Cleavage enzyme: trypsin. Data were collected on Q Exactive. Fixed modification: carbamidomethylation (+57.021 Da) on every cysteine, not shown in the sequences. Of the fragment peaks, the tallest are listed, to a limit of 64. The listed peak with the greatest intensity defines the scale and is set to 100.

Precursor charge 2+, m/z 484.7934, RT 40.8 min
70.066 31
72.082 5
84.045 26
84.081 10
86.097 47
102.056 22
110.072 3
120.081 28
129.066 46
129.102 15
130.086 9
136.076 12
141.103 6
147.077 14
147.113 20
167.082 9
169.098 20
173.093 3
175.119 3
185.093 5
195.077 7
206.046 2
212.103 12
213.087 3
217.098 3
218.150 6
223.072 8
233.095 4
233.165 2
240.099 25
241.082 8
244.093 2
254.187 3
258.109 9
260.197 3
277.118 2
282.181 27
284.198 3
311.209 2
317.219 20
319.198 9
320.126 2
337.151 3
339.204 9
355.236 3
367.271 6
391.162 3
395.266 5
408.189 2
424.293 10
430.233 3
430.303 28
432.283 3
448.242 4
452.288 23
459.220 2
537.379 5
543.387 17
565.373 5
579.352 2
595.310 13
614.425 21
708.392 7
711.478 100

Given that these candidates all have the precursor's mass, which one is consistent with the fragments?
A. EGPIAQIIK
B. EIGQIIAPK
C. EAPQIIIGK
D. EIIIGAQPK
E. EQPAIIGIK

Result: E, EQPAIIGIK. b and y ions matched in the spectrum: 2 for A, 1 for B, 4 for C, 1 for D and 8 for E.

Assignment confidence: 99%
Peak assignments:
m/z 70.066: immonium P
m/z 84.045: immonium E-H2O
m/z 84.081: immonium K-NH3
m/z 86.097: immonium L/I
m/z 102.056: a1
m/z 129.102: y1-H2O
m/z 130.086: y1-NH3
m/z 141.103: internal-PA-CO
m/z 147.113: y1
m/z 169.098: internal-PA
m/z 240.099: b2-H2O
m/z 241.082: b2-NH3
m/z 258.109: b2
m/z 260.197: y2
m/z 282.181: internal-PAI
m/z 284.198: internal-IIG
m/z 317.219: y3
m/z 337.151: b3-H2O
m/z 355.236: internal-AIIG
m/z 395.266: internal-PAII
m/z 408.189: b4-H2O
m/z 430.303: y4
m/z 452.288: internal-PAIIG
m/z 543.387: y5
m/z 565.373: internal-PAIIGI
m/z 614.425: y6
m/z 711.478: y7
Probably co-isolated: FNEFITAK, 2+, precursor 485.26. Ions: y2 218.150, y3 319.198, b3 391.162, y4 432.283, y5 579.352, y6 708.392